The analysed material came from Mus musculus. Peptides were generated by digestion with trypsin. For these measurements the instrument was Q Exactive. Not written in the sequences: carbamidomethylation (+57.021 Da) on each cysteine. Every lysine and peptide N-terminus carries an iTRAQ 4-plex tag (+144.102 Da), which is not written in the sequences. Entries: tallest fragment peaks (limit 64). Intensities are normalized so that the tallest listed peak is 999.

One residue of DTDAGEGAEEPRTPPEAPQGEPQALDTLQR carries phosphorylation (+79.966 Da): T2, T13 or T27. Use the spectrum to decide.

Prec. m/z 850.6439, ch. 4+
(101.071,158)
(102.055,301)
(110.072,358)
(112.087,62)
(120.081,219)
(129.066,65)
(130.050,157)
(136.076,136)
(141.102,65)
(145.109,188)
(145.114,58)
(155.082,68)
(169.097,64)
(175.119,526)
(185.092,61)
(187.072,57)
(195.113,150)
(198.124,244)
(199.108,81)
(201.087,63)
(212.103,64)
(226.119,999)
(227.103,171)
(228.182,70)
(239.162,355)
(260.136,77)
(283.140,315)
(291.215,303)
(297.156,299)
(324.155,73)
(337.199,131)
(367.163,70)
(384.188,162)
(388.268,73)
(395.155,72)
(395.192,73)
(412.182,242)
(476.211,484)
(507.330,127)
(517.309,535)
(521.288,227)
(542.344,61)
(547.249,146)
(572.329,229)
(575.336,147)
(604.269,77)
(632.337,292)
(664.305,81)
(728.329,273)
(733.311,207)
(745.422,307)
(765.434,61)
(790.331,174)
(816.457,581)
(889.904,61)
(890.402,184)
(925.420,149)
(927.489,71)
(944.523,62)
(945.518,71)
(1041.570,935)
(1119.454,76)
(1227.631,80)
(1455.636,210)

The site of modification is T13; the peptide is DTDAGEGAEEPRT(ph)PPEAPQGEPQALDTLQR. The signal assigned to b3 at 476.211, b6 at 733.311 and b7 at 790.331 is compatible with T13 and not with T2. The signal assigned to y4 at 517.309, y7 at 816.457 and y9 at 1041.570 is compatible with T13 and not with T27.

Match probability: 99%
Peak identities:
imm(Q) 101.071
imm(E) 102.055
imm(R-NH3) 112.087
int AG 129.066
int AP-CO 141.102
intact tag 145.109
int AP 169.097
y1 175.119
int DA 187.072
int PP 195.113
int PQ-CO 198.124
int EP-CO 199.108
int AE 201.087
int PQ 226.119
int EP 227.103
b1 260.136
int PQG 283.140
int APQ 297.156
int PPE 324.155
int PPEA 395.192
int PQGE 412.182
b3 476.211
y4 517.309
y9++ 521.288
b4 547.249
b5 604.269
y5 632.337
b13-H3PO4++ 728.329
b6 733.311
y6 745.422
b7 790.331
y7 816.457
b16-H3PO4++ 889.904
b17-H3PO4++ 925.420
y8-NH3 927.489
y8 944.523
y9 1041.570
b10 1119.454
y11 1227.631
b13-H3PO4 1455.636